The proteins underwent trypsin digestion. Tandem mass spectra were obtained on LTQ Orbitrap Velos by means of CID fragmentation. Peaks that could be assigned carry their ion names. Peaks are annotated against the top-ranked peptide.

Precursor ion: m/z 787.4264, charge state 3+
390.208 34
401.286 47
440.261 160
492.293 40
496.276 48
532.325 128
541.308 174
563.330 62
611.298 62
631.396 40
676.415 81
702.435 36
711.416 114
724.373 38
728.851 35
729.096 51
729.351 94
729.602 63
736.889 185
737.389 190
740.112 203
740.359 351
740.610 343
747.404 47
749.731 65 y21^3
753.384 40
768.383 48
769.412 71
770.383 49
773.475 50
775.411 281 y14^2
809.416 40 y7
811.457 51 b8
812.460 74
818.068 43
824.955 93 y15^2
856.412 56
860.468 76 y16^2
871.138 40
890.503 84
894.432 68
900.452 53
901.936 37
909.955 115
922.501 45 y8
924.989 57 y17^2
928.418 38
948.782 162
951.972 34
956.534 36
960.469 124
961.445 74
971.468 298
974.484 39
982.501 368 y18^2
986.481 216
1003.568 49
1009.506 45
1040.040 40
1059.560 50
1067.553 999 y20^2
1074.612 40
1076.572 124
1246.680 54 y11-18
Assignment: IIGIDEAVGLDQTILGEEIHPK (confidence 0.90)
Modified residues: none
Formula: C105H174N26O35
Calculated monoisotopic mass: 2359.2635 Da
Error: -2.6 ppm
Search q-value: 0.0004
Measured neutral mass: 2359.257 Da
Residues whose order the peaks leave open: G3-I4, G9-I14, G16-K22